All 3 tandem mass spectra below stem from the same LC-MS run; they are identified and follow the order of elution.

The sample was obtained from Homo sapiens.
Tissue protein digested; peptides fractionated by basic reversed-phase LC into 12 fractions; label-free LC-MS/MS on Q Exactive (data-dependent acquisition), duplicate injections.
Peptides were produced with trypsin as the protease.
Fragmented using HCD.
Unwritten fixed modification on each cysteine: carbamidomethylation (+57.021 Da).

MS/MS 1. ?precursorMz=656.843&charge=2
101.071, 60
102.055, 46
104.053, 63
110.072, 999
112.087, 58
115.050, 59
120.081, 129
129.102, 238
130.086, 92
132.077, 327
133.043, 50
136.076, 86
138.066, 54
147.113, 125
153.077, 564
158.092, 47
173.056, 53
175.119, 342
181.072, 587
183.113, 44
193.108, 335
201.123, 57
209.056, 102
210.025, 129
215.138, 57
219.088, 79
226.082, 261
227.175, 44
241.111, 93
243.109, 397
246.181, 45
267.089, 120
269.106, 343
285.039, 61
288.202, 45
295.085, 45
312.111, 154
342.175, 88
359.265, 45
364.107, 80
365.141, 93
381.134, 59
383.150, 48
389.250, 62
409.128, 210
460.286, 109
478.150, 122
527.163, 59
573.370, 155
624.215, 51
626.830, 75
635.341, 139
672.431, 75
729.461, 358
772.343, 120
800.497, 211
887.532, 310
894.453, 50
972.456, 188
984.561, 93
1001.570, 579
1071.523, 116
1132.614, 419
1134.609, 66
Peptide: [Carbamyl]-HMNSAGVLATLR [very high]
Ions assigned: 104.053 immonium M; 110.072 immonium H; 112.087 immonium R-17; 153.077 a1; 158.092 y1-17; 175.119 y1; 181.072 b1; 215.138 internal TL; 288.202 y2; 312.111 b2; 389.250 y3; 409.128 b3-17; 460.286 y4; 573.370 y5; 624.215 b6-17; 672.431 y6; 729.461 y7; 800.497 y8; 887.532 y9; 1001.570 y10; 1132.614 y11

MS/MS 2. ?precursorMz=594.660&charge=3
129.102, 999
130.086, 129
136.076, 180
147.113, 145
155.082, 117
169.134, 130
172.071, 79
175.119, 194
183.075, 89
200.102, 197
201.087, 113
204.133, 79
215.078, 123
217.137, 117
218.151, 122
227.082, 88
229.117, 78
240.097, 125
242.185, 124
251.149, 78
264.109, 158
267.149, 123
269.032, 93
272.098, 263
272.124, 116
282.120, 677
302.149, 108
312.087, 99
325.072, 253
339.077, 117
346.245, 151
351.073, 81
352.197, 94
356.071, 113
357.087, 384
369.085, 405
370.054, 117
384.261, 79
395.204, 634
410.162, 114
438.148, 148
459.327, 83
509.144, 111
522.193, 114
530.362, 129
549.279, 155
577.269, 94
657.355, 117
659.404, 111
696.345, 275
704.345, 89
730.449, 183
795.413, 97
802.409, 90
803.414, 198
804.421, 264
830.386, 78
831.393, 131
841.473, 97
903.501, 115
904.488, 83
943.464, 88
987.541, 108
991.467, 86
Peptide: [Carbamyl]-THLPGFVEQAEALKAK [high]
Ions assigned: 129.102 y1-18; 130.086 y1-17; 147.113 y1; 218.151 y2; 264.109 b2-18; 272.124 internal AEA; 282.120 b2; 302.149 internal PGF; 346.245 y3; 384.261 internal ALKA; 395.204 b3; 459.327 y4; 530.362 y5; 549.279 b5; 659.404 y6; 696.345 b6; 730.449 y7; 795.413 b7; 841.473 y8-17; 987.541 y9

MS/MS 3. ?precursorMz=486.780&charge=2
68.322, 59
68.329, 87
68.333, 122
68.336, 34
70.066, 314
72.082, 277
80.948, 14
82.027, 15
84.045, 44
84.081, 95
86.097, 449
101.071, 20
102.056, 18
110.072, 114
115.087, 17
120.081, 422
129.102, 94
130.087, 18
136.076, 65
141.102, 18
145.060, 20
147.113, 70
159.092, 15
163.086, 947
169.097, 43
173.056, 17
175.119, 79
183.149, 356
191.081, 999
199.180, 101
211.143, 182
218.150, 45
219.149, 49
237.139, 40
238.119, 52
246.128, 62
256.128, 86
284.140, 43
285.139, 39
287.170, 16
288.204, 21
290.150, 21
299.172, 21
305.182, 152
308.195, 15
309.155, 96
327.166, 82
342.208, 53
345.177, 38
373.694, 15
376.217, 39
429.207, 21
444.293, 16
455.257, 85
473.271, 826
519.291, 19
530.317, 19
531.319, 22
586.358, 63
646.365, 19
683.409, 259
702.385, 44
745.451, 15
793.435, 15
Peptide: [Carbamyl]-FVPLPASAK [very high]
Ions assigned: 70.066 immonium P; 72.082 immonium V; 84.081 immonium K-17; 86.097 immonium L/I; 120.081 immonium F; 129.102 y1-18; 130.087 y1-17; 141.102 internal PA-28; 147.113 y1; 163.086 a1; 169.097 internal PA; 183.149 internal PL-28; 191.081 b1; 211.143 internal PL; 218.150 y2; 237.139 y5^2; 238.119 internal PAS-18; 256.128 internal PAS; 287.170 y3-18; 290.150 b2; 305.182 y3; 308.195 internal PLP; 327.166 internal PASA; 342.208 y7^2; 376.217 y4; 455.257 y5-18; 473.271 y5; 586.358 y6; 683.409 y7